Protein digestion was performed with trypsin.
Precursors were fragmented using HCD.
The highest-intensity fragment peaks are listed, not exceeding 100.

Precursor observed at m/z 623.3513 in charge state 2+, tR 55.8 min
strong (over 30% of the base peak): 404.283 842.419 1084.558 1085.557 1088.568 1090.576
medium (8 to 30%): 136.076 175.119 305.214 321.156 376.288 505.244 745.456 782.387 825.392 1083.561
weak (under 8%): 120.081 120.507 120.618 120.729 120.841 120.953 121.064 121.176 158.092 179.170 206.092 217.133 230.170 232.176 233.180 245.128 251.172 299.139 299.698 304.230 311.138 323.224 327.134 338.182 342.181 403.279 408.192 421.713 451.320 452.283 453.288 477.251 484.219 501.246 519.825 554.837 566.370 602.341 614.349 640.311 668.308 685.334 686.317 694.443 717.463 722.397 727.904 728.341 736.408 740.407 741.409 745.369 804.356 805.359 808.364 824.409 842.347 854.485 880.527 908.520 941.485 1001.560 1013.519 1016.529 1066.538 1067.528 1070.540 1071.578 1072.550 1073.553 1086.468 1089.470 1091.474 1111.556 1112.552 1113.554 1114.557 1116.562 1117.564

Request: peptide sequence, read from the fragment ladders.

With a charge of 2+, the precursor at m/z 623.3513 amounts to 1244.688 Da as a neutral molecule.

y series, C-terminal residue first, counted from water plus a proton (19.018):
y1 175.119: +156.101 = R
y2 338.182: +163.063 = Y
y3 501.246: +163.064 = Y
y5 745.369: +244.123 = possibly F + P, or L/I + M
y6 842.419: +97.050 = P
MH+ minus the last y ion: 403.28 = V with the terminal +304.21

The b ladder begins at 1.007 (a proton) and is read from the N-terminus:
b1 404.283: +403.276 = V with the terminal +304.21
b(n) 745.456: +341.173 = residues left unassigned
b(n) 908.520: +163.064 = Y
b(n) 1071.578: +163.058 = Y
Gap between the last b ion and the whole peptide (MH+, less water): 156.11 = R

Combined: [TMTpro]-VP[244.123]YYR. These steps give only the mass of each gap.

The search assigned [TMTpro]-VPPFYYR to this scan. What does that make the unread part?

- PF: calculated 244.121, observed 244.123
Whole peptide: calculated 1244.688 Da, measured 1244.688.

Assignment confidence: very likely
Matched peaks:
- 175.119: y1
- 338.182: y2
- 501.246: y3
- 745.369: y5
- 842.419: y6
- 421.713: y6²⁺
- 404.283: b1
- 745.456: b4
- 908.520: b5
- 1071.578: b6
- 158.092: y1-NH3
- 321.156: y2-NH3
- 484.219: y3-NH3
- 728.341: y5-NH3
- 825.392: y6-NH3
- 376.288: a1
- 717.463: a4
- 880.527: a5
- 614.349: precursor-H2O²⁺
- 217.133: internal PF-CO
- 245.128: internal PF
- 299.139: internal YY-CO
- 311.138: internal FY
- 327.134: internal YY
- 342.181: internal PPF
- 408.192: internal PFY
- 505.244: internal PPFY
- 668.308: internal PPFYY
- 120.081: immonium F
- 136.076: immonium Y
- 305.214: whole tag